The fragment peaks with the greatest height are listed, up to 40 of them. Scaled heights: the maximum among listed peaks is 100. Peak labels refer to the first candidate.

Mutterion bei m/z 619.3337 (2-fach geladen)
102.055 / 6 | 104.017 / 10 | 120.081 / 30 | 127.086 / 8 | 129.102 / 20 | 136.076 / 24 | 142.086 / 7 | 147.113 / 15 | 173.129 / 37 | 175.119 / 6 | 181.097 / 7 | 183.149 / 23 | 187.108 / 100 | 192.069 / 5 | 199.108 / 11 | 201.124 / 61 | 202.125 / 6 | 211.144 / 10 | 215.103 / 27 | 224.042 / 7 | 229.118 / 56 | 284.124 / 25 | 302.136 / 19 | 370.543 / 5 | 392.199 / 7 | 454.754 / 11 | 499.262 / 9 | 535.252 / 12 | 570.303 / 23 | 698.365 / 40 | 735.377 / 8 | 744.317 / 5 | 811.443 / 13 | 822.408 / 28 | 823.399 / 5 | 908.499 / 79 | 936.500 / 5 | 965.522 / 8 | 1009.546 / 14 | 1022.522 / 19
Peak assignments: 499.262 = y3 +YFR[+14.0157]; 570.303 = y4 +A; 698.365 = y5 +Q; 811.443 = y6 +L; 908.499 = y7 +P; 454.754 = y7^2+; 1009.546 = y8 +T; 229.118 = b2 +VE; 201.124 = a2; 181.097 = internal TP-H2O; 183.149 = internal PL-CO; 199.108 = internal TP; 211.144 = internal PL; 102.055 = imm(E); 120.081 = imm(F); 136.076 = imm(Y); 202.125 = a2 isotope
Assignment: VETPLQAYFR[+14.0157]
Confidence: 40%
Also possible: something else, probability 60%
Observed mass: 1236.653 Da

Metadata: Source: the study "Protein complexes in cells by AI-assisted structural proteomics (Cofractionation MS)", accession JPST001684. The biological source of the sample is Bacillus subtilis subsp. subtilis str. 168. The sample: strain: 168. The protein sample was treated with trypsin for digestion. Spectra from Q Exactive.